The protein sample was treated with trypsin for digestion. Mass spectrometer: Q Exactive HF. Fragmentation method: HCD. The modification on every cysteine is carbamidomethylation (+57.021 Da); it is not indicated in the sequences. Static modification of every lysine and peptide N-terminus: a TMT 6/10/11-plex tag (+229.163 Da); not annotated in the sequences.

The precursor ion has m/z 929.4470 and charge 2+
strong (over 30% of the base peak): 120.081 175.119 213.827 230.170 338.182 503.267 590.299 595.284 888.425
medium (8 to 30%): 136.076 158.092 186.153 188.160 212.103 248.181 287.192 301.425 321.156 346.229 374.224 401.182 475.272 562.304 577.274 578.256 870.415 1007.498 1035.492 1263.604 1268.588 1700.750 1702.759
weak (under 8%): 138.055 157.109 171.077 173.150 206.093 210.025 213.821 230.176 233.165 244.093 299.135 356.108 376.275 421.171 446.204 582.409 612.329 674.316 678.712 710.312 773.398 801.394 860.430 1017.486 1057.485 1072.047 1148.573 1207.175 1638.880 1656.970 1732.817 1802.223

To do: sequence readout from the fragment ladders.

The neutral mass is 1856.879 Da for the 2+ precursor at m/z 929.4470.

Beginning at water plus a proton (19.018), read the y ions from the C-terminus:
y1 175.119: +156.101 = R
y2 338.182: +163.063 = Y
y4 595.284: +257.102 = possibly A + W, or C(+57.02) + P, or E + Q (order not shown)
y5 710.312: +115.028 = D
y? 1268.588: +558.276 = a gap, not read here
Gap between the last y ion and the whole peptide (MH+): 589.30 = a gap, not read here

In the b series, reading runs from the N-terminus and begins at a proton (1.007):
b1 287.192: +286.185 = G with the terminal +229.16
b2 374.224: +87.032 = S
b3 503.267: +129.043 = E
b4 590.299: +87.032 = S
b6 801.394: +211.095 = possibly N + P (order not shown)
b7 888.425: +87.031 = S
b8 1035.492: +147.067 = F
b9 1148.573: +113.081 = L/I
b10 1263.604: +115.031 = D

What the steps support is GSES<211.095>SFLD<257.102>YR; they leave the rest open. L stands for leucine or isoleucine, which have the same mass.

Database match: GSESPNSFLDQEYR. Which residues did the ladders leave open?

211.095 Da is PN, whose residues add up to 211.096.
257.102 Da is QE, whose residues add up to 257.101.
Calculated mass 1856.874 Da; observed 1856.879 Da.

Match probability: 0.99
Interpreted peaks: 120.081: imm(F), 136.076: imm(Y), 157.109: y1-H2O, 158.092: y1-NH3, 175.119: y1, 212.103: PN internal, 230.170: intact tag, 244.093: DQ internal, 287.192: b1, 299.135: SPN internal, 321.156: y2-NH3, 338.182: y2, 346.229: a2, 374.224: b2, 421.171: QEY internal, 446.204: PNSF internal, 475.272: a3, 503.267: b3, 562.304: a4, 577.274: y4-H2O, 578.256: y4-NH3, 590.299: b4, 595.284: y4, 674.316: PNSFLD internal, 710.312: y5, 773.398: a6, 801.394: b6, 860.430: a7, 870.415: b7-H2O, 888.425: b7, 1007.498: a8, 1017.486: b8-H2O, 1035.492: b8, 1148.573: b9, 1263.604: b10, 1268.588: y10